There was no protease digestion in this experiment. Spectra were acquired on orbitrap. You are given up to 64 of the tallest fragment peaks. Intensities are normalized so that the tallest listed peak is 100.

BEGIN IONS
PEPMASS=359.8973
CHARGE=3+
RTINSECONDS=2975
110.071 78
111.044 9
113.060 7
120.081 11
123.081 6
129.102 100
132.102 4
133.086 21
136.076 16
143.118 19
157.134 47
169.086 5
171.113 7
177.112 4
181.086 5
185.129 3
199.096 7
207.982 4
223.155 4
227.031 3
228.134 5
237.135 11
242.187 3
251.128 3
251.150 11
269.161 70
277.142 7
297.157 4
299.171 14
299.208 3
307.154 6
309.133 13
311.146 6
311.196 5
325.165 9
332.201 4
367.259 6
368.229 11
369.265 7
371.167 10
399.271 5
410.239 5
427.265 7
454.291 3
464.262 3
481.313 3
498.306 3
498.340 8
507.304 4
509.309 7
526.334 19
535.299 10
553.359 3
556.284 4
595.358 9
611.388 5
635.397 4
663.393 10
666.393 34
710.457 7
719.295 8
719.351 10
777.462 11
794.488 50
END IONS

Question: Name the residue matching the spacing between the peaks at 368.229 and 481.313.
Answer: The interval measures 113.084 and matches leucine or isoleucine (L/I), residue mass 113.084.

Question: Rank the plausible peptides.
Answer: VAIKANIVHL (prob. 99%)

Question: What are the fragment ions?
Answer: 110.071 -> imm. H, 132.102 -> y1, 143.118 -> a2, 171.113 -> b2, 251.150 -> y2-H2O, 269.161 -> y2, 299.171 -> ANI internal, 368.229 -> y3, 427.265 -> IKAN internal, 454.291 -> y8^2, 464.262 -> NIVH internal, 481.313 -> y4, 595.358 -> y5, 666.393 -> y6, 710.457 -> b7, 777.462 -> y7-NH3, 794.488 -> y7

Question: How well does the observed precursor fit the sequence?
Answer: Expected m/z 359.8975; deviation -0.5 ppm.

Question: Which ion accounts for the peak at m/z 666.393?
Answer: m/z 666.393 = y6; the last 6 residues (ANIVHL), charge 1+.

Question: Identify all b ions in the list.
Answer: b2 and b7.

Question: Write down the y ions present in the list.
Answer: y1, y2, y3, y4, y5, y6, y7 and y8.